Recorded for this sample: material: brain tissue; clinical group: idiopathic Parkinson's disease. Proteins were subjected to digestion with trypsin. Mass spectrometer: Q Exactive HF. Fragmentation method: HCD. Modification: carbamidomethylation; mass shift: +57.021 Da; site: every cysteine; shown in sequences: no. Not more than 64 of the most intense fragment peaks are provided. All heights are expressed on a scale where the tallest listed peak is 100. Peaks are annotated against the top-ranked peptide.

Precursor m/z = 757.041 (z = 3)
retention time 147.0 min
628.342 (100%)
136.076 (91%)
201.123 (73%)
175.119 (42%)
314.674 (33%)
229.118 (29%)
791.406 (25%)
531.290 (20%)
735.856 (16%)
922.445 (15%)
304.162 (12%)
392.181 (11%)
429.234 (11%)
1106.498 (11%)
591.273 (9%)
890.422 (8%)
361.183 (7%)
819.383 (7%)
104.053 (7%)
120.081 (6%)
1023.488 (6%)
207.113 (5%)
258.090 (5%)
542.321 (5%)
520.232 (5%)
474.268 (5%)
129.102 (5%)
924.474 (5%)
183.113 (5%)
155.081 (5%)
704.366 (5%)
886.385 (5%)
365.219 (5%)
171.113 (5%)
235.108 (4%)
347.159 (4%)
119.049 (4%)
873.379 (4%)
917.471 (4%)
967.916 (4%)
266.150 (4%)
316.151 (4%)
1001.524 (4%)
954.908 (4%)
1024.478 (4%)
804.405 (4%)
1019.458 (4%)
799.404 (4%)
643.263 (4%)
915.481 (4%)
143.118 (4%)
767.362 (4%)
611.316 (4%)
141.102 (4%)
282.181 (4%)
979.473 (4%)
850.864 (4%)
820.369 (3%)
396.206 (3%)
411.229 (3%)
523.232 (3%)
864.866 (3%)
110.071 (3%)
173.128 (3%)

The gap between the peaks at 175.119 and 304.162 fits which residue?
The peaks are 129.043 apart, matching glutamate (E) with residue mass 129.043.

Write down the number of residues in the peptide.
Length: 21 residues.

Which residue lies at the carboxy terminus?
The residue is arginine (R).

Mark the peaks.
mz,ion
175.119,y1
304.162,y2
520.232,y4
591.273,y5
819.383,y7
890.422,y8
1019.458,y9
1106.498,y10
735.856,y14 2+
201.123,b2
429.234,b4
542.321,b5
799.404,b7
183.113,b2-H2O
282.181,b3-H2O
173.128,a2
266.150,int PPA
316.151,int SVE
365.219,int PPAV
523.232,int PCPPA

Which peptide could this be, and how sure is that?
LSVEIPCPPAVSEADLATDER
How sure: 0.99

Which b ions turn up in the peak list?
b2, b4, b5 and b7.

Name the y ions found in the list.
y1, y2, y4, y5, y7, y8, y9, y10 and y14.